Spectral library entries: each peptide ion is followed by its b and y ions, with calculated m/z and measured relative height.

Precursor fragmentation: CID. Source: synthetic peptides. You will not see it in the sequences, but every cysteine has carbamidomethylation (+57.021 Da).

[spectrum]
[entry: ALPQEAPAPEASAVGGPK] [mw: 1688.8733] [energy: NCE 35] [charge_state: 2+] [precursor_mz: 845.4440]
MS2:
'244.166','7' = y2+
'282.181','3' = b3+
'301.187','12' = y3+
'358.208','60' = y4+
'408.217','7' = y9++
'410.240','25' = b4+
'457.277','25' = y5+
'492.261','2' = y11++
'528.314','23' = y6+
'539.282','185' = b5+
'540.788','11' = y12++
'576.306','10' = y13++
'610.320','1371' = b6+
'615.346','38' = y7+
'640.828','4' = y14++
'686.383','54' = y8+
'704.857','12' = y15++
'707.372','35' = b7+
'753.383','10000' = y16++
'778.409','286' = b8+
'809.925','43' = y17++
'815.426','13' = y9+
'875.462','5' = b9+
'912.479','528' = y10+
'983.516','73' = y11+
'1004.505','32' = b10+
'1075.542','30' = b11+
'1080.568','3914' = y12+
'1151.605','685' = y13+
'1162.574','13' = b12+
'1233.611','18' = b13+
'1280.648','224' = y14+
'1332.679','72' = b14+
'1389.701','18' = b15+
'1408.707','35' = y15+
'1446.722','12' = b16+
'1505.759','23' = y16+
'1543.775','1' = b17+

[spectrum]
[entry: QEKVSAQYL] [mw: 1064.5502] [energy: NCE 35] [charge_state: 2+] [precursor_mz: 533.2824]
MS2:
'243.140','88' = b4++
'258.108','299' = b2+
'286.656','31' = b5++
'295.165','6572' = y2+
'386.203','633' = b3+
'423.224','1505' = y3+
'467.735','10000' = b8++
'469.253','719' = y8++
'485.272','638' = b4+
'494.261','1104' = y4+
'572.304','341' = b5+
'581.293','1016' = y5+
'643.341','637' = b6+
'680.361','436' = y6+
'771.400','3003' = b7+
'808.456','1014' = y7+
'934.463','277' = b8+
'937.499','169' = y8+

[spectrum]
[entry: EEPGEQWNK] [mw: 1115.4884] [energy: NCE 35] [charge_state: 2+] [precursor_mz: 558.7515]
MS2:
'259.092','351' = b2+
'261.156','114' = y2+
'356.145','3' = b3+
'413.167','35' = b4+
'429.709','10000' = y7++
'447.235','261' = y3+
'494.230','29' = y8++
'542.209','44' = b5+
'575.294','668' = y4+
'670.268','45' = b6+
'704.336','72' = y5+
'761.358','96' = y6+
'856.347','25' = b7+
'858.410','1858' = y7+
'970.390','33' = b8+
'987.453','2' = y8+

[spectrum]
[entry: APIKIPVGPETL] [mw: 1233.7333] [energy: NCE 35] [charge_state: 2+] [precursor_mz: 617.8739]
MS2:
'233.150','623' = y2+
'282.181','1196' = b3+
'360.244','25' = b7++
'388.755','19' = b8++
'410.276','2600' = b4+
'437.281','145' = b9++
'459.245','1205' = y4+
'501.803','1418' = b10++
'516.266','3481' = y5+
'523.360','10000' = b5+
'552.327','6455' = b11++
'582.355','4065' = y11++
'712.388','9189' = y7+
'719.481','4543' = b7+
'776.503','1630' = b8+
'825.472','4736' = y8+
'873.556','97' = b9+
'953.567','2354' = y9+
'1002.598','1722' = b10+
'1066.651','1594' = y10+
'1103.646','150' = b11+
'1163.703','53' = y11+

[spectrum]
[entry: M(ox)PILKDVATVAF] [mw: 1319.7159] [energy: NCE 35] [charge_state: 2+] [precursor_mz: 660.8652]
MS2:
'237.123','1311' = y2+
'245.095','273' = b2+
'336.192','297' = y3+
'358.180','627' = b3+
'407.231','173' = b7++
'437.239','248' = y4+
'442.749','296' = b8++
'471.264','746' = b4+
'482.279','184' = y9++
'493.273','1245' = b9++
'508.277','611' = y5+
'538.821','200' = y10++
'542.807','5386' = b10++
'578.326','10000' = b11++
'587.348','341' = y11++
'599.359','493' = b5+
'607.345','386' = y6+
'714.385','273' = b6+
'722.372','62' = y7+
'813.454','1031' = b7+
'850.467','452' = y8+
'884.491','1140' = b8+
'963.551','582' = y9+
'985.539','1492' = b9+
'1076.635','259' = y10+
'1084.607','2478' = b10+
'1155.644','433' = b11+
'1173.688','139' = y11+

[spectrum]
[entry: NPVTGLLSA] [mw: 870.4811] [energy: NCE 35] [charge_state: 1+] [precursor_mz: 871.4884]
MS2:
'290.171','43' = y3+
'311.171','251' = b3+
'403.255','18' = y4+
'412.219','569' = b4+
'460.277','21' = y5+
'469.241','376' = b5+
'561.324','1364' = y6+
'582.325','4707' = b6+
'660.393','602' = y7+
'695.409','10000' = b7+
'757.445','841' = y8+
'782.441','6650' = b8+

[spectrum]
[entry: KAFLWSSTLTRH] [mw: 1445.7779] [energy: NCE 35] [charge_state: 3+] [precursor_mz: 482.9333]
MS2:
'156.077','938' = y1+
'200.139','141' = b2+
'207.116','157' = y3++
'263.658','708' = y4++
'312.178','693' = y2+
'314.182','1371' = y5++
'323.689','696' = b5++
'347.208','133' = b3+
'357.698','1787' = y6++
'367.205','294' = b6++
'401.214','1486' = y7++
'413.226','5811' = y3+
'460.292','1005' = b4+
'461.245','536' = b8++
'494.254','878' = y8++
'517.787','98' = b9++
'526.310','3633' = y4+
'550.796','758' = y9++
'568.311','174' = b10++
'624.330','4521' = y10++
'627.357','1913' = y5+
'646.362','6978' = b11++
'646.371','6978' = b5+
'659.849','10000' = y11++
'714.389','1273' = y6+
'733.403','983' = b6+
'801.421','831' = y7+
'820.435','571' = b7+
'921.483','874' = b8+
'987.501','130' = y8+
'1034.567','112' = b9+
'1100.585','16' = y9+

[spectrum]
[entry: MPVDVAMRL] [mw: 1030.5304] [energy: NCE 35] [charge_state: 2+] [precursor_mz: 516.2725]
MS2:
'229.101','340' = b2+
'288.203','282' = y2+
'295.178','83' = y5++
'328.169','1881' = b3+
'402.226','226' = y7++
'419.243','899' = y3+
'443.196','1072' = b4+
'450.725','10000' = b8++
'450.752','10000' = y8++
'490.281','2529' = y4+
'542.264','452' = b5+
'589.349','1929' = y5+
'613.301','272' = b6+
'704.376','3892' = y6+
'744.342','89' = b7+
'803.444','2319' = y7+
'900.443','2250' = b8+
'900.497','2250' = y8+

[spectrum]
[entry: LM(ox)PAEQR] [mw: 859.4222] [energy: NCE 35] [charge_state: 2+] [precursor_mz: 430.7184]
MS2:
'175.119','32' = y1+
'252.132','3' = y4++
'261.127','3958' = b2+
'300.659','292' = y5++
'303.178','284' = y2+
'358.180','23' = b3+
'374.176','213' = y6++
'503.257','47' = y4+
'558.259','191' = b5+
'600.310','10000' = y5+
'686.318','12' = b6+
'747.345','29' = y6+

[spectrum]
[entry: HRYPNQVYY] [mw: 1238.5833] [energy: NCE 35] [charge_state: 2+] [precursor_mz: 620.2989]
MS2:
'182.081','37' = y1+
'277.645','175' = b4++
'294.167','693' = b2+
'334.667','113' = b5++
'345.145','1406' = y2+
'398.696','2097' = b6++
'444.213','72' = y3+
'448.230','5444' = b7++
'457.231','470' = b3+
'529.762','10000' = b8++
'554.283','76' = b4+
'572.271','60' = y4+
'668.326','313' = b5+
'686.314','19' = y5+
'783.367','277' = y6+
'796.385','832' = b6+
'895.453','2798' = b7+
'946.430','851' = y7+
'1058.517','176' = b8+
'1102.532','221' = y8+

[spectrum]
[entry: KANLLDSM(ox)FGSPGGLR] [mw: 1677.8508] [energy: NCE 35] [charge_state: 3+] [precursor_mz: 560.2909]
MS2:
'175.119','137' = y1+
'200.139','80' = b2+
'214.137','1' = b4++
'250.153','3635' = y5++
'270.679','41' = b5++
'288.203','84' = y2+
'293.669','835' = y6++
'314.182','306' = b3+
'322.180','174' = y7++
'328.192','52' = b6++
'345.224','377' = y3+
'371.708','204' = b7++
'395.714','1814' = y8++
'402.246','1700' = y4+
'427.266','1976' = b4+
'445.226','3198' = b8++
'469.232','775' = y9++
'499.299','10000' = y5+
'512.748','823' = y10++
'518.760','5054' = b9++
'540.350','2152' = b5+
'547.271','2418' = b10++
'570.261','854' = y11++
'586.331','2815' = y6+
'590.787','6826' = b11++
'626.803','1412' = y12++
'639.313','353' = b12++
'643.352','5361' = y7+
'655.377','2212' = b6+
'667.824','204' = b13++
'683.345','530' = y13++
'696.335','126' = b14++
'740.367','169' = y14++
'742.409','1005' = b7+
'752.877','418' = b15++
'775.885','216' = y15++
'790.421','3237' = y8+
'889.445','3657' = b8+
'937.456','36' = y9+
'1036.513','723' = b9+
'1093.535','346' = b10+
'1139.515','19' = y11+
'1180.567','1315' = b11+

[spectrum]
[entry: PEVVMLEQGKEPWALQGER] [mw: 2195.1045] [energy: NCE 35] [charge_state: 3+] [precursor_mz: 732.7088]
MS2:
'227.103','1371' = b2+
'245.124','145' = y4++
'304.162','155' = y2+
'326.171','1588' = b3+
'337.185','38' = y6++
'361.183','968' = y3+
'425.239','1642' = b4+
'430.225','226' = y7++
'478.751','4712' = y8++
'489.242','1697' = y4+
'543.272','784' = y9++
'556.280','1813' = b5+
'556.294','1813' = b10++
'602.326','3848' = y5+
'607.320','1227' = y10++
'669.342','4609' = b12++
'669.364','4609' = b6+
'673.363','4746' = y6+
'699.860','3809' = y12++
'762.382','846' = b13++
'764.381','3176' = y13++
'797.900','1178' = b14++
'798.407','1896' = b7+
'820.923','5044' = y14++
'854.442','922' = b15++
'859.442','1522' = y7+
'886.443','7886' = y15++
'918.472','1255' = b16++
'926.465','1295' = b8+
'935.978','10000' = y16++
'956.495','5825' = y8+
'983.487','1624' = b9+
'1011.504','913' = b18++
'1050.033','1490' = y18++
'1085.537','1049' = y9+
'1111.582','1436' = b10+
'1213.632','202' = y10+
'1240.624','2559' = b11+
'1270.654','211' = y11+
'1337.677','71' = b12+
'1398.712','153' = y12+
'1594.793','8' = b14+
'1707.877','20' = b15+